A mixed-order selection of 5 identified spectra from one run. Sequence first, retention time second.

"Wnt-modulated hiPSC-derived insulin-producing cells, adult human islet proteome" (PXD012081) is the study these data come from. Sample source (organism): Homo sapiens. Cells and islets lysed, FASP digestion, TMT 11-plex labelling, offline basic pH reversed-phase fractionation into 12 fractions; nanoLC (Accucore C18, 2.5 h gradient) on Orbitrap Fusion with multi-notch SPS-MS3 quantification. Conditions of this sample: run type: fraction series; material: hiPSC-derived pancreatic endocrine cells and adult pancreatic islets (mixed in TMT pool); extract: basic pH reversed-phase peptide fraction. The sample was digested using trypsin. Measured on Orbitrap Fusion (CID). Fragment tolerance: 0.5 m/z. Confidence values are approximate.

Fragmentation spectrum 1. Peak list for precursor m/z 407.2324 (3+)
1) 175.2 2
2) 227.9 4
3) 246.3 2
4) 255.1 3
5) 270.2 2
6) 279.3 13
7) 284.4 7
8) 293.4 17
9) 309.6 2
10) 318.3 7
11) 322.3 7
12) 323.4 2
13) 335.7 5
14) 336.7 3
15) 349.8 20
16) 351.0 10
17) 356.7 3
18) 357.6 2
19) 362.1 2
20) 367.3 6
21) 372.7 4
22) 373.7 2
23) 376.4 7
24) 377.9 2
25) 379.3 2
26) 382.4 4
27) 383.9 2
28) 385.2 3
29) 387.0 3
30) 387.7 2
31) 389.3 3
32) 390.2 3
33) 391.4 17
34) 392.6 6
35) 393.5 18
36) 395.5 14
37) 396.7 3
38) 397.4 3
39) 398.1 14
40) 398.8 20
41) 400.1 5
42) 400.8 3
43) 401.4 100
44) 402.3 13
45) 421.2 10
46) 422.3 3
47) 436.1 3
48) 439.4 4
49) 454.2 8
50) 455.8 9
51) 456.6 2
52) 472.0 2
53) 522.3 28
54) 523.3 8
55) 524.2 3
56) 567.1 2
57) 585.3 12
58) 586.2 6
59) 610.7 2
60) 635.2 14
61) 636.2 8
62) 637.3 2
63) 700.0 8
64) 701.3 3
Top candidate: (+229.16)-HSMLTVFR
Posterior probability: 99%
Fragment annotation: 401.4 -> precursor-H2O+++; 522.3 -> y4; 349.8 -> b4++; 293.4 -> b3++; 391.4 -> b5-H2O++; 635.2 -> y5; 585.3 -> b3; 421.2 -> y3; 454.2 -> b2; 318.3 -> y5++; 367.3 -> b1; 586.2 -> b3 13C; 422.3 -> y3 13C; 175.2 -> y1
Recorded at 58.7 min

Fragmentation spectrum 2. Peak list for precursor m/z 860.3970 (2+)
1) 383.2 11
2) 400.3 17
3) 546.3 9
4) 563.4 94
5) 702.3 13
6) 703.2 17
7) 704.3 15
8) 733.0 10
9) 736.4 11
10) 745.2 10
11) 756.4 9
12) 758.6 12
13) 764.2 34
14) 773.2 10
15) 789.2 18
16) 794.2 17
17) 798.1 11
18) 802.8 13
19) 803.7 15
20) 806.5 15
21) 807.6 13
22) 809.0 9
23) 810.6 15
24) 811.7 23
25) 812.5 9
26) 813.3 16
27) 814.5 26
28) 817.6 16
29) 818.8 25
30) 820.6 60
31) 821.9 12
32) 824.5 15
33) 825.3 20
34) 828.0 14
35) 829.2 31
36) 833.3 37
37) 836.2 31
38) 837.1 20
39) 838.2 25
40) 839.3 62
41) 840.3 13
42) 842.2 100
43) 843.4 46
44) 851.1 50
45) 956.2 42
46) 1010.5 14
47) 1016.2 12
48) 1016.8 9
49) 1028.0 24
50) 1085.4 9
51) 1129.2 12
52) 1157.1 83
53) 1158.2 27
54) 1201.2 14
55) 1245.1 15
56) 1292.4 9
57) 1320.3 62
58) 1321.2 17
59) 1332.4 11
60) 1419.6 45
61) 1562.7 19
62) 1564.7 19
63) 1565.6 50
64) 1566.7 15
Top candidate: (+229.16)-ASSC(+57.02)ETYEYPQR
Posterior probability: 99%
Fragment annotation: 1157.1 -> b8; 1320.3 -> b9; 851.1 -> precursor-H2O++; 1419.6 -> y11; 956.2 -> y7; 764.2 -> b5; 1158.2 -> b8 13C; 838.2 -> y6-NH3; 1321.2 -> b9 13C; 1245.1 -> y9; 1332.4 -> y10; 1085.4 -> y8
Recorded at 27.2 min

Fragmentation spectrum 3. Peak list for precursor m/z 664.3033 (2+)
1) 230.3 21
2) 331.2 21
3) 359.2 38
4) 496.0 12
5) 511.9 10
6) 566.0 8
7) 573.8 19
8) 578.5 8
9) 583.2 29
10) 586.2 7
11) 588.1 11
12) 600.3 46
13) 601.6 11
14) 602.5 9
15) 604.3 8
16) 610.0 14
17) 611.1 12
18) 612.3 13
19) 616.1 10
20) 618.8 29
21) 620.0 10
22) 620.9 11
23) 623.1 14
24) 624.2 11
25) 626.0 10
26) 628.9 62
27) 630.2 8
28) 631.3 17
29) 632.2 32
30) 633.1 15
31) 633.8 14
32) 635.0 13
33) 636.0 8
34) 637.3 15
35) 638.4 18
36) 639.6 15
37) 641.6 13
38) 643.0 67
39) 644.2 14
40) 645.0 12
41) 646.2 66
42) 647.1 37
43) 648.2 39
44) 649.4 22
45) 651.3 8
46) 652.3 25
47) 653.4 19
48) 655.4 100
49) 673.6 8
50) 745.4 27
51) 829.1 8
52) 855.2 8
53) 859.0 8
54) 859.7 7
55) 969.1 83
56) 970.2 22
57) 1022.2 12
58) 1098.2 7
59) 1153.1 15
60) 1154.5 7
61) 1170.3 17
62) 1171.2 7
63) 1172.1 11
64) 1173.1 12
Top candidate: (+229.16)-EPC(+57.02)ENYMR
Posterior probability: 98%
Fragment annotation: 655.4 -> precursor-H2O++; 969.1 -> y7; 359.2 -> b1; 583.2 -> y4; 745.4 -> b4; 970.2 -> y7 13C; 331.2 -> a1; 1022.2 -> b6; 588.1 -> a3; 616.1 -> b3; 855.2 -> y6-NH3; 566.0 -> y4-NH3
Recorded at 28.0 min

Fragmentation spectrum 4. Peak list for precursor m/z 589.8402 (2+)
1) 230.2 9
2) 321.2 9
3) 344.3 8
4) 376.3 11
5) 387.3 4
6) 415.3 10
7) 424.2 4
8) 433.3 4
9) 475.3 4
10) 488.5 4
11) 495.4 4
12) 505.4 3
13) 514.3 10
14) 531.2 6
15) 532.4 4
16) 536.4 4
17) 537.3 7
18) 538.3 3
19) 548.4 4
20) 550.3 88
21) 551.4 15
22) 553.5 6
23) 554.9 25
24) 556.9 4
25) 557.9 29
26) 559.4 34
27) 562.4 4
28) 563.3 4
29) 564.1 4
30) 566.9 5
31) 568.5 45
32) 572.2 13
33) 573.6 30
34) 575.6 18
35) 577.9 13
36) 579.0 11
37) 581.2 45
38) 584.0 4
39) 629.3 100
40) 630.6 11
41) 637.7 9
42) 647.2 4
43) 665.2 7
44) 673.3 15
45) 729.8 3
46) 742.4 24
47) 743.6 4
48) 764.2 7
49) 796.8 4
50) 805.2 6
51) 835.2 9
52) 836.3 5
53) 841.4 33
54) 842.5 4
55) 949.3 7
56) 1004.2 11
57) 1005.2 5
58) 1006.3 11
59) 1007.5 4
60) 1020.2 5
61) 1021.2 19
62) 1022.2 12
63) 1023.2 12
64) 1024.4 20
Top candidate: (+229.16)-NAVDLVYR
Posterior probability: 99%
Fragment annotation: 629.3 -> b4; 550.3 -> y4; 581.2 -> precursor-H2O++; 841.4 -> b6; 742.4 -> b5; 551.4 -> y4 13C; 514.3 -> b3; 415.3 -> b2; 321.2 -> y2-NH3; 344.3 -> b1; 665.2 -> y5; 842.5 -> b6 13C; 387.3 -> a2; 647.2 -> y5-H2O
Recorded at 55.7 min

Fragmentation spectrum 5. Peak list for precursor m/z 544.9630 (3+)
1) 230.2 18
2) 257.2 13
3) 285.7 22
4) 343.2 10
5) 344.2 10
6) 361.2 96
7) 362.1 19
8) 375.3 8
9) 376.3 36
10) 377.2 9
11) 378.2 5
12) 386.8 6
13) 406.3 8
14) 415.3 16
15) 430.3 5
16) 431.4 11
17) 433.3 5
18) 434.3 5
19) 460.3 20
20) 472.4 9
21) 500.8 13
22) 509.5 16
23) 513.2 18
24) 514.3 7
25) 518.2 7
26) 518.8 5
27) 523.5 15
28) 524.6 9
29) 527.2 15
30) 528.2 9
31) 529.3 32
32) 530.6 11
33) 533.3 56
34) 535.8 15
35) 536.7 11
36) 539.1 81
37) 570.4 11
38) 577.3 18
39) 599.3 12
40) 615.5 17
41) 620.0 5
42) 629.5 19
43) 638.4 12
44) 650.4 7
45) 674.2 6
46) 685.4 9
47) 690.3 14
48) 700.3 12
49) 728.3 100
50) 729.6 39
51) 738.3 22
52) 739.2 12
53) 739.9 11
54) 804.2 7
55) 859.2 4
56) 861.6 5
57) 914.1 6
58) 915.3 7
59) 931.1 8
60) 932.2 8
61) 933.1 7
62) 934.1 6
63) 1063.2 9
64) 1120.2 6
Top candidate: (+229.16)-EAFLNGSDGHK(+229.16)
Posterior probability: 99%
Fragment annotation: 539.1 -> precursor-H2O+++; 376.3 -> y1; 285.7 -> y3++; 513.2 -> y2; 577.3 -> b3; 415.3 -> y6++; 690.3 -> b4; 257.2 -> y2++; 431.4 -> b6++; 570.4 -> y3; 343.2 -> y4++; 377.2 -> y1 13C; 472.4 -> y7++; 685.4 -> y4; 406.3 -> y6-H2O++; 514.3 -> y2 13C; 386.8 -> y5++; 861.6 -> b6; 430.3 -> b2
Recorded at 43.1 min